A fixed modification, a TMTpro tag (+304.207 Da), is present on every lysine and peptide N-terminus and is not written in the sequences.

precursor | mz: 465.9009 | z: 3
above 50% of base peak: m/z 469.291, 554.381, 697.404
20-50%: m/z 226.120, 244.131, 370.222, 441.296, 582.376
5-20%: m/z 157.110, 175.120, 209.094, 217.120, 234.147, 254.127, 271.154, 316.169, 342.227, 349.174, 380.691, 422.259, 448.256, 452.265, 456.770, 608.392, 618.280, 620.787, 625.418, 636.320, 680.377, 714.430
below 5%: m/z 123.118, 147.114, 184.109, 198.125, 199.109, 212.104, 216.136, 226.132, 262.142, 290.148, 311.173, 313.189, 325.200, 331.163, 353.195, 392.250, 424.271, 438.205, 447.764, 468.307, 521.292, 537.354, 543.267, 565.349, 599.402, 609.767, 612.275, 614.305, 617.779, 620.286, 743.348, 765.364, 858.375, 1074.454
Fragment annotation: y(1) (175.120), y(6)++ (380.691), b(3) (636.320), y(1)-H2O (157.110), y(5)++ (316.169), y(4)-NH3 (543.267), y(5)-NH3 (614.305), y(6)-NH3 (743.348), y(2) (290.148), b(2) (521.292), y(7)-NH3 (858.375), b(1) (392.250), y(7)++ (438.205), b(4) (765.364)
Match: SEDEANRDR
Est. probability: 90%
Modified residues: only the fixed ones
Chemical formula: C48[13C]7H91N17[15N]2O23
Intensity explained: 12%
Bond coverage: 6 of 8
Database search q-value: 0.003
Neutral mass: 1394.681 Da

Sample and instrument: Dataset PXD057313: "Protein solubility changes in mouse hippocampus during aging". Sampled organism(s): Mus musculus. Sample conditions: run type: fraction series; material: hippocampus; fraction: 9. enzyme=trypsin. The spectra come from Orbitrap Exploris 480, and fragmentation was by HCD.